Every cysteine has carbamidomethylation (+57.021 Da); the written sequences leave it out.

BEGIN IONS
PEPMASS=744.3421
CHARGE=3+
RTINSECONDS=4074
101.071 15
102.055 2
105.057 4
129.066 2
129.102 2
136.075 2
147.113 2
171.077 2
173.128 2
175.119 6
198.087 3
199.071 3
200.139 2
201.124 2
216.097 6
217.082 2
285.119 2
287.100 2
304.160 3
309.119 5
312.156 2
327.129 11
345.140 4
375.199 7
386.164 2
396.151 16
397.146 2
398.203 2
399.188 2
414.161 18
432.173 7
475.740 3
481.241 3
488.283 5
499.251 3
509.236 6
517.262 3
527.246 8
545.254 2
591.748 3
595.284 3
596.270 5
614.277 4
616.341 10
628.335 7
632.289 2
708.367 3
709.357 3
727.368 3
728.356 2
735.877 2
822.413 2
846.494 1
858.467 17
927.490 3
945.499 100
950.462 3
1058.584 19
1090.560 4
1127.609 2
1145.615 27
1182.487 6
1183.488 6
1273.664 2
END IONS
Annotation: y1 +K = 147.11, y9 = 1182.49, y9^2+ = 591.75, b5 = 595.28, b6 +L = 708.37, b7 +N = 822.41, b8 +Q = 950.46, b8^2+ = 475.74, y1-H2O = 129.10, y5-NH3^2+ = 327.13, imm. Q = 101.07, imm. E = 102.06, imm. Y = 136.08, y9 isotope = 1183.49
Sequence: HLESQLNQVPNWDYCAEK
Estimated confidence: high
Precursor error: -3.1 ppm; Matched intensity: 15%; Precursor neutral mass: 2230.004 Da

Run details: Peptides were generated by digestion with trypsin. Measured on Orbitrap Exploris 480 (HCD).